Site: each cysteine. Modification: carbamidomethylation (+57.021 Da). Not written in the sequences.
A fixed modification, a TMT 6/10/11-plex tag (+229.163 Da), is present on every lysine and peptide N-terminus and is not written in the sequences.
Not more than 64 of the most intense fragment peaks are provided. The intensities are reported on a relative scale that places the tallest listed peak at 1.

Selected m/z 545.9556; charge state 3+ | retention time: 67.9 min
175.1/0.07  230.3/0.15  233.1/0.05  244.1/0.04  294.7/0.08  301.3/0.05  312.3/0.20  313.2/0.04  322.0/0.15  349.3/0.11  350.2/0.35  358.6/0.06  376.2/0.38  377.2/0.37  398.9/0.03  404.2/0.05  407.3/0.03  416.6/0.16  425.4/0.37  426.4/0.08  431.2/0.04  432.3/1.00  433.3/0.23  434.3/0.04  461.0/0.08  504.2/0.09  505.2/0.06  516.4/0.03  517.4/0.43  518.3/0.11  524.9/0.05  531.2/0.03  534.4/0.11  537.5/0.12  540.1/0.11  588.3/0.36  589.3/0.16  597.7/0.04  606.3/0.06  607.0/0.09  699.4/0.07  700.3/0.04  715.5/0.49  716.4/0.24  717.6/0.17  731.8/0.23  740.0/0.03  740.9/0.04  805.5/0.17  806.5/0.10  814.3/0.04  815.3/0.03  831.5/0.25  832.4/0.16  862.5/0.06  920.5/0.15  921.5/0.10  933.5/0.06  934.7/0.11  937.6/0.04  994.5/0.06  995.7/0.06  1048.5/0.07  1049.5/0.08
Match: AMLPYDQYLHR
Assignment confidence: 99%
Chemical formula: C72[13C]4H115N18[15N]O19S | Precursor error: +0.5 ppm | Share of listed intensity explained: 58% | Bond coverage: 9 of 10 | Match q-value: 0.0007 | From protein: Glucose-6-phosphate isomerase (GPI, P06744) | Organism: Homo sapiens | Residues whose order the peaks leave open: L3-P4
Peak labels:
  175.1 y1
  312.3 y2
  425.4 y3
  588.3 y4
  294.7 y4++
  831.5 y6
  416.6 y6++
  994.5 y7
  301.3 b1
  432.3 b2
  322.0 b4++
  805.5 b5
  920.5 b6
  461.0 b6++
  1048.5 b7
  524.9 b7++
  606.3 b8++
  731.8 b10++
  699.4 y5-NH3
  537.5 y8-H2O++
  517.4 a3
  540.1 precursor-H2O+++
  426.4 y3 isotope
  433.3 b2 isotope
  589.3 y4 isotope
  700.3 y5-NH3 isotope
  806.5 b5 isotope
  832.4 y6 isotope
  921.5 b6 isotope

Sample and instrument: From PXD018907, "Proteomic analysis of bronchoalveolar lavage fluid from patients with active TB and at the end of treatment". This sample is of Homo sapiens origin. Sample conditions: material: bronchoalveolar lavage fluid supernatant; mixed groups: active TB pretreatment and end of treatment in one TMT set; extract: albumin and IgG depleted, C18 StageTip fractionated peptides; fraction: fraction 6. Proteolysis was carried out with trypsin. Instrument and fragmentation method: Orbitrap Fusion Lumos, CID. Low-resolution MS/MS; allow 0.5 m/z on fragment masses.